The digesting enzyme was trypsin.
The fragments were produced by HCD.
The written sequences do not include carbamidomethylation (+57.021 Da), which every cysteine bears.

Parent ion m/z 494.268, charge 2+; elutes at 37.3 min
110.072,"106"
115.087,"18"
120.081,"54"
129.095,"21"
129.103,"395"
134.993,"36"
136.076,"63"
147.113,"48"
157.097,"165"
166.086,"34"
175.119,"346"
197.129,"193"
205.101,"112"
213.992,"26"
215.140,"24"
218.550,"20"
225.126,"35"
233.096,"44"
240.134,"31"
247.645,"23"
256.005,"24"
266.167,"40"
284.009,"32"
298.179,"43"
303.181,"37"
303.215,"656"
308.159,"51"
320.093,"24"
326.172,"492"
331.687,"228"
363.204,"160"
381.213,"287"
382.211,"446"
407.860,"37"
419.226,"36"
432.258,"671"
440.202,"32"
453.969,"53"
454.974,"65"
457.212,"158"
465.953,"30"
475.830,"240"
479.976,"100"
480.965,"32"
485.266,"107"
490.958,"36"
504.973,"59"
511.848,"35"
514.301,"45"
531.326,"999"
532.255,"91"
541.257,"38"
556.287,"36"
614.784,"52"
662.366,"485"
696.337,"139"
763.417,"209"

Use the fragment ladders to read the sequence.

Neutral mass 986.521 Da (precursor m/z 494.268, 2+).

Reading from the C-terminal end, the y series starts at water plus a proton (19.018):
y1 175.119: +156.101 = R
y2 303.215: +128.096 = K
y3 432.258: +129.043 = E
y4 531.326: +99.068 = V
y5 662.366: +131.040 = M
y6 763.417: +101.051 = T
Final y -> MH+: 224.11 = an unread stretch

b ions, from the N-terminus, starting at a proton (1.007):
b? 225.126: +224.119 = an unread stretch
b? 326.172: +101.046 = T
b? 457.212: +131.040 = M
b? 556.287: +99.075 = V
From the final b ion to the full peptide (MH+, water subtracted): 413.23 = an unread stretch

Together the steps give <224.119>TMVEKR, with each open stretch written as its mass.

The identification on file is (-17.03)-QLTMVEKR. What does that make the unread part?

The gap of 224.119 is (-17.03)-QL, calculated 224.116.
Calculated mass 986.522 Da; observed 986.521 Da.

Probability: 99%
Annotation: {"y(1)+ +R": 175.119, "y(2)+ +K": 303.215, "y(3)+ +E": 432.258, "y(4)+ +V": 531.326, "y(4)++": 266.167, "y(5)+ +M": 662.366, "y(5)++": 331.687, "y(6)+ +T": 763.417, "y(6)++": 382.211, "b(2)+ +(-17.03)-QL": 225.126, "b(3)+ +T": 326.172, "b(4)+ +M": 457.212, "b(5)+ +V": 556.287, "y(4)-NH3+": 514.301, "b(3)-H2O+": 308.159, "a(2)+": 197.129, "a(3)+": 298.179, "parent-H2O++": 485.266, "internal TM-CO": 205.101, "internal LT": 215.140, "internal TM": 233.096}